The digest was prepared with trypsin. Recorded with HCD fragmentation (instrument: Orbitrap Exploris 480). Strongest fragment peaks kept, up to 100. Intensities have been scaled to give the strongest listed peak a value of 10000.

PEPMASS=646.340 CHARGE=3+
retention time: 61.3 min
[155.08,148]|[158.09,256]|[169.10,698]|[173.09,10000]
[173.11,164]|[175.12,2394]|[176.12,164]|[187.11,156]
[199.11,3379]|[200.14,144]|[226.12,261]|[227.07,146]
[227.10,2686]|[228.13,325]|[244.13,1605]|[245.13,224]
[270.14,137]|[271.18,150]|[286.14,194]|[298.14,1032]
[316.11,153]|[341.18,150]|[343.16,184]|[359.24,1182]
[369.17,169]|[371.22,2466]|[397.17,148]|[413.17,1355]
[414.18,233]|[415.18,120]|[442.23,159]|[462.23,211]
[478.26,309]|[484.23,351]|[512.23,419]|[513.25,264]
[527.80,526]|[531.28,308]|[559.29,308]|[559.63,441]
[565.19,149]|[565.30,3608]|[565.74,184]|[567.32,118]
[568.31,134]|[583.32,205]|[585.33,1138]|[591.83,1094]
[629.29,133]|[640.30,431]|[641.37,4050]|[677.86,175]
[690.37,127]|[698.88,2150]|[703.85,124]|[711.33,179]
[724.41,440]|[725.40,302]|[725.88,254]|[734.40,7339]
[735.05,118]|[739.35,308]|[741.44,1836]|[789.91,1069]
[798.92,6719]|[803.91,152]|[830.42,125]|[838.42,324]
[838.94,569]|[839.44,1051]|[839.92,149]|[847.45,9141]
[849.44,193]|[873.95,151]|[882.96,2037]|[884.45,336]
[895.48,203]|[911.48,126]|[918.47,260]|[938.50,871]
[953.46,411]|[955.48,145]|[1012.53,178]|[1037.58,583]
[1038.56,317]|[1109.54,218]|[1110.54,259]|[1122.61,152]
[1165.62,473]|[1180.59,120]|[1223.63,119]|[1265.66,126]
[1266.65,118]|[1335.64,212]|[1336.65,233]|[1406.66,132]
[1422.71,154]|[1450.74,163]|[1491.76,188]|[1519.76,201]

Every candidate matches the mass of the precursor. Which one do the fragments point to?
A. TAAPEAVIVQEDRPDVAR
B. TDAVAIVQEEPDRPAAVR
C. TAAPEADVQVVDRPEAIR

C.

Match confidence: secure
Fragment assignments:
b2-H2O+ 155.08
y1-NH3+ 158.09
internal AP 169.10
b2+ 173.09
y1+ 175.12
internal PE-CO 199.11
internal VQ-CO 200.14
b3-H2O+ 226.12
internal PE 227.10
internal VQ 228.13
b3+ 244.13
y2-NH3+ 271.18
internal ADV 286.14
internal APE 298.14
internal EAD 316.11
b4+ 341.18
y3+ 359.24
y6++ 371.22
internal PEAD 413.17
internal DVQV 442.23
y8++ 478.26
internal PEADV 512.23
y9++ 527.80
y15+++ 565.30
y5-H2O+ 567.32
y5-NH3+ 568.31
y10-NH3++ 583.32
y5+ 585.33
y10++ 591.83
y11++ 641.37
y12-NH3++ 690.37
y12++ 698.88
y6-NH3+ 724.41
y13++ 734.40
y6+ 741.44
y14-H2O++ 789.91
y14++ 798.92
y15-NH3++ 838.94
y7-NH3+ 839.44
y15++ 847.45
y16++ 882.96
y8-NH3+ 938.50
y9-NH3+ 1037.58
b13-NH3+ 1335.64
b13-NH3+ isotope 1336.65